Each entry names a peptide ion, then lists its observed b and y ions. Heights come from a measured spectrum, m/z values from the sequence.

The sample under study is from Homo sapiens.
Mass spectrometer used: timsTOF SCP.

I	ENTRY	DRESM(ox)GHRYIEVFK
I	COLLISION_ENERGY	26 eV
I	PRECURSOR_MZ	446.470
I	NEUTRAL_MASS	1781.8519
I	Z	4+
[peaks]
[756.369,17%] y12++,[745.346,40%] b12++,[695.812,87%] b11++,[635.376,50%] y5,[631.291,94%] b10++,[574.814,69%] y9++
[574.749,61%] b9++,[546.303,83%] y8++,[522.292,93%] y4,[488.210,59%] b4,[477.774,89%] y7++,[401.178,100%] b3
[393.250,46%] y3,[294.181,60%] y2

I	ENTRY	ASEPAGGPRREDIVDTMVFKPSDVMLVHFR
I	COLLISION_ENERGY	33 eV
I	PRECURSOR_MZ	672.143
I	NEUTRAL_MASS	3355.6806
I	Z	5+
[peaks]
[1103.567,33%] y9,[1079.042,43%] b20++,[1014.994,59%] b19++,[941.460,42%] b18++,[891.926,80%] b17++,[826.405,60%] b16++
[823.406,74%] b9,[802.439,56%] y6,[787.929,67%] y13++,[775.882,17%] b15++,[738.395,70%] y12++,[671.399,70%] y5
[664.861,40%] y11++,[612.292,59%] b12++,[600.813,56%] y10++,[558.315,52%] y4,[554.778,51%] b11++,[459.246,73%] y3
[451.257,88%] y7++,[401.723,100%] y6++,[385.172,67%] b4

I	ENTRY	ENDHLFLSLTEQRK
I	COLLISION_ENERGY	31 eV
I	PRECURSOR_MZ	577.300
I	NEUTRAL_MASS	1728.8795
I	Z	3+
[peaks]
[974.563,17%] y8,[956.447,22%] b8,[869.415,20%] b7,[861.479,44%] y7,[774.447,24%] y6,[756.331,48%] b6
[743.904,27%] y12++,[686.391,31%] y11++,[661.363,56%] y5,[617.861,32%] y10++,[609.263,53%] b5,[585.793,31%] b10++
[561.319,29%] y9++,[560.315,100%] y4,[496.179,31%] b4,[487.785,23%] y8++,[431.272,26%] y3,[431.243,42%] y7++
[387.727,30%] y6++,[359.120,23%] b3,[331.185,31%] y5++

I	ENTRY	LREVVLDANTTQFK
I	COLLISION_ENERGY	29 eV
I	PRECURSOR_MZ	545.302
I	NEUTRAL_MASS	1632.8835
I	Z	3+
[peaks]
[1010.563,51%] b9,[924.442,26%] y8,[896.520,23%] b8,[825.483,50%] b7,[809.415,33%] y7,[738.378,28%] y6
[710.456,51%] b6,[624.335,100%] y5,[597.372,54%] b5,[556.309,62%] b10++,[523.287,34%] y4,[498.303,31%] b4
[413.245,42%] b7++,[405.211,32%] y7++

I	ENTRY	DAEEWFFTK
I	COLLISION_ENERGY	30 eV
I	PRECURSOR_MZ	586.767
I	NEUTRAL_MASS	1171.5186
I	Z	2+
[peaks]
[986.462,56%] y7,[857.419,47%] y6,[728.377,71%] y5,[631.236,9%] b5,[542.297,100%] y4,[445.157,78%] b4
[395.229,39%] y3,[316.114,52%] b3,[248.160,18%] y2

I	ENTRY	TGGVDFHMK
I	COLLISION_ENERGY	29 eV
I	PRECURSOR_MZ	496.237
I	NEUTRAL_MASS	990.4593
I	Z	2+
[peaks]
[890.419,73%] y8,[845.361,27%] b8,[833.397,100%] y7,[776.376,36%] y6,[714.321,32%] b7,[677.308,73%] y5
[577.262,28%] b6,[562.281,46%] y4,[430.193,58%] b5,[415.212,30%] y3,[315.166,21%] b4,[278.153,61%] y2
[216.098,61%] b3

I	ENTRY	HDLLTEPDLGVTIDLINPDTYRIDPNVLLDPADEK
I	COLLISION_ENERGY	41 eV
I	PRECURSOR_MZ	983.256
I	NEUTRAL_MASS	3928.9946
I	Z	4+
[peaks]
[1519.764,44%] b14,[1420.240,44%] y25++,[1370.706,55%] y24++,[1263.640,49%] y22++,[1206.126,65%] y21++,[1190.605,53%] b11
[1149.584,53%] y20++,[1093.042,61%] y19++,[1091.537,36%] b10,[1036.531,54%] b19++,[1036.021,64%] y18++,[1034.515,46%] b9
[930.491,76%] b17++,[929.981,49%] y16++,[921.431,64%] b8,[873.470,32%] b16++,[816.928,60%] b15++,[806.404,45%] b7
[797.925,61%] y14++,[787.383,62%] y7,[760.386,100%] b14++,[709.352,61%] b6,[702.872,58%] b13++,[674.299,36%] y6
[663.333,64%] y12++,[646.330,14%] b12++,[595.806,80%] b11++,[580.309,49%] b5,[559.272,65%] y5,[546.272,71%] b10++
[517.761,75%] b9++,[479.261,79%] b4,[366.177,75%] b3,[276.155,62%] y2

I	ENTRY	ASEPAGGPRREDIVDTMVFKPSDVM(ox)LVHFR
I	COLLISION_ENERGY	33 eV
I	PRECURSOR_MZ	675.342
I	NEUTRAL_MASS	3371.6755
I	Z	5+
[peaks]
[979.507,100%] b10,[941.460,62%] b18++,[891.926,60%] b17++,[826.405,85%] b16++,[775.882,68%] b15++,[746.392,99%] y12++
[671.399,50%] y5,[608.811,63%] y10++,[558.315,59%] y4,[554.778,82%] b11++,[459.255,39%] y7++,[459.246,32%] y3
[456.209,45%] b5